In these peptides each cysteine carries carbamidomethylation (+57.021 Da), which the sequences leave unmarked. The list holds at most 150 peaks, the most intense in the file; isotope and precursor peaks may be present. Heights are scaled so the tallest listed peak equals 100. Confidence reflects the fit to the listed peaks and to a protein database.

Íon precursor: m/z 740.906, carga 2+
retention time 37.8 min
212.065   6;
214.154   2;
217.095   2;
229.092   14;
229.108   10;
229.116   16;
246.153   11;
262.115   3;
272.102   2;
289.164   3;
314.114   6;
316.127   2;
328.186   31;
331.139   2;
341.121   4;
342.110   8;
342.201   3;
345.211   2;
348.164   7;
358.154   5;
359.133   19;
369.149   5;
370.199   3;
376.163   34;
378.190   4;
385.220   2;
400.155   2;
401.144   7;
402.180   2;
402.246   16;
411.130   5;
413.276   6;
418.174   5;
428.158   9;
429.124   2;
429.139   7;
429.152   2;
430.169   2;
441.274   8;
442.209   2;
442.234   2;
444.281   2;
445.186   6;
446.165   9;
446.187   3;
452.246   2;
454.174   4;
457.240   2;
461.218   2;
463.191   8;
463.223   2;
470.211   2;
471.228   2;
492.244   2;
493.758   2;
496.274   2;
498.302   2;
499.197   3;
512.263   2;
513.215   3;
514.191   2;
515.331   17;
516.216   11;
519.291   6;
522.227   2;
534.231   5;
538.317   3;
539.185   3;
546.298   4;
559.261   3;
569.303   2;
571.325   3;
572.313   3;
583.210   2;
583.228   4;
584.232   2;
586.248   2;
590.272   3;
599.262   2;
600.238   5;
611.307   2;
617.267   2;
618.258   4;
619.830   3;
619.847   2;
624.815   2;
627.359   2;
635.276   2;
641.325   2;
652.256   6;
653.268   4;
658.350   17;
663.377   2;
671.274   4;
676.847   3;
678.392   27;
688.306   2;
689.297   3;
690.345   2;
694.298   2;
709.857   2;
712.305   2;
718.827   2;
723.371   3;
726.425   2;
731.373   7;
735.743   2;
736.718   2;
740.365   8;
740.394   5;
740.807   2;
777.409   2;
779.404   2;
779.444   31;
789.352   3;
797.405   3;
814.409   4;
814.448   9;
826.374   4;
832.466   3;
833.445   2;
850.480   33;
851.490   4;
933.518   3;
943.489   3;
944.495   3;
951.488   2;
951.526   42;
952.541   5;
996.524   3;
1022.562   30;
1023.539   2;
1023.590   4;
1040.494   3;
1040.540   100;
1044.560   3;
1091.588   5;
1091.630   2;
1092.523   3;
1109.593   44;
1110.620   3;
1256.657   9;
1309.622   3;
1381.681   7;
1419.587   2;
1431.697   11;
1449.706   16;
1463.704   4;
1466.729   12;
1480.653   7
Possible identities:
* VEVLPEGVSPLDAR - 99%
Chemical formula: C65H109N17O22
Theoretical neutral mass: 1479.7933 Da
Share of listed intensity explained: 23%
Bond coverage: 8 of 13
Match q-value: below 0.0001
Species: Caulobacter vibrioides
Stretches of unproven order: V1-E2, G7-V8, P10-D12, A13-R14
Annotated peaks: 229.116: b2, 246.153: y2, 328.186: b3, 342.201: internal EVL, 413.276: a4, 441.274: b4, 457.240: y4-17, 512.263: y10-17^2, 538.317: b5, 571.325: y5, 641.325: y6-17, 658.350: y6, 797.405: y8-17, 814.448: y8, 943.489: y9, 944.495: y9 isotope, 1040.540: y10

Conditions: This one is from Caulobacter vibrioides NA1000. Recorded for this sample: strain: NA1000; material: whole cells. Protease for the digest: trypsin. What were the spectra measured on? timsTOF Pro.